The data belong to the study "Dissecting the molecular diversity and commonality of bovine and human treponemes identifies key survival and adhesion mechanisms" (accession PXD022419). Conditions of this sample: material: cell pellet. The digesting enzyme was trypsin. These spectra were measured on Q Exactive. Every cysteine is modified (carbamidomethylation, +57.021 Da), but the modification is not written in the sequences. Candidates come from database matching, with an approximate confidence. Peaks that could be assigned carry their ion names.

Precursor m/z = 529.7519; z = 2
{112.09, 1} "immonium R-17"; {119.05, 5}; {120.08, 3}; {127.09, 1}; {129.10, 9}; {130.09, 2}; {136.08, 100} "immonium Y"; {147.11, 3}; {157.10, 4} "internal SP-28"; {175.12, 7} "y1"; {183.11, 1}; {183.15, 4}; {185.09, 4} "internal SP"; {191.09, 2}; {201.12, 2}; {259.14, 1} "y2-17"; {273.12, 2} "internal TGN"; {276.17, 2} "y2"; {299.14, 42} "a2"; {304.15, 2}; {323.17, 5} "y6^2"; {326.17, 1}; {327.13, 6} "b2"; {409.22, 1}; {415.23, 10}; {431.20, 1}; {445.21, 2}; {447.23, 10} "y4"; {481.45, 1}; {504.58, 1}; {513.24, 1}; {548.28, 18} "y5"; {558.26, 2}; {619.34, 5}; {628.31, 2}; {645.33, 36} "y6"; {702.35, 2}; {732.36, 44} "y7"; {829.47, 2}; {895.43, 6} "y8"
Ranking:
1. YYSPTGNTR (0.99)
PTMs: none | Elemental formula: C46H67N13O16 | Calculated monoisotopic mass: 1057.4829 Da | Precursor mass error: +6.0 ppm | Explained intensity: 81% | Observed mass: 1057.489 Da